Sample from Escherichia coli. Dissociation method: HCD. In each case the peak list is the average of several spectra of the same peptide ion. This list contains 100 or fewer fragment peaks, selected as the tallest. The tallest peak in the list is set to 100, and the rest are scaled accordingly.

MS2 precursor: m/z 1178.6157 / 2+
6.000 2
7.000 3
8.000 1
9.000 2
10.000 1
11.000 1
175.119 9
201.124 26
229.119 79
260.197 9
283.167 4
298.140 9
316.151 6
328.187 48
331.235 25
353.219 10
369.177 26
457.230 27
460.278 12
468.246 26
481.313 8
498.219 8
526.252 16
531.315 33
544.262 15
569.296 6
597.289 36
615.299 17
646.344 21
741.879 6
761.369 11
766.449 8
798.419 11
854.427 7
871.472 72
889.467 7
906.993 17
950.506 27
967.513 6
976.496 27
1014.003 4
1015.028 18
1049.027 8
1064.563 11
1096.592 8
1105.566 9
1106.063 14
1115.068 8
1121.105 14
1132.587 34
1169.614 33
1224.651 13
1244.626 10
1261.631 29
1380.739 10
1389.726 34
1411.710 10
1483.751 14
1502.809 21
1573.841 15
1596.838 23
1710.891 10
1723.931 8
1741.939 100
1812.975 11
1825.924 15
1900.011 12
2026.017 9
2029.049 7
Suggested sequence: DLVESAPAALKEGVSKDDAEALK (99%)
PTMs: none | Theoretical neutral mass: 2355.2169 Da | Bonds covered: 20 of 22 | Source protein: Large ribosomal subunit protein bL12 (rplL, P0A7K2) | Location: 86-108 | Organism: Escherichia coli | Residues whose order the peaks leave open: P7-A8, G13-V14
Peak labels: 201.124 = a2, 229.119 = b2, 260.197 = y2, 298.140 = internal VES-H2O, 316.151 = internal VES, 328.187 = b3, 331.235 = y3, 353.219 = internal PAAL, 457.230 = b4, 460.278 = y4, 481.313 = internal PAALK, 526.252 = b5-H2O, 531.315 = y5, 544.262 = b5, 597.289 = b6-H2O, 615.299 = b6, 646.344 = y6, 761.369 = y7, 854.427 = b9, 871.472 = y17++, 889.467 = y8, 906.993 = y18++, 950.506 = y19++, 967.513 = b10, 976.496 = y9, 1015.028 = y20++, 1049.027 = b21++, 1064.563 = y21++, 1105.566 = b22++, 1106.063 = b22++ iso1, 1121.105 = y22++, 1132.587 = y11, 1169.614 = parent-H2O++, 1224.651 = b12, 1261.631 = y12, 1380.739 = b14, 1389.726 = y13, 1502.809 = y14, 1573.841 = y15, 1710.891 = b17, 1723.931 = y17-H2O, 1741.939 = y17, 1812.975 = y18, 1825.924 = b18, 1900.011 = y19, 2026.017 = b20, 2029.049 = y20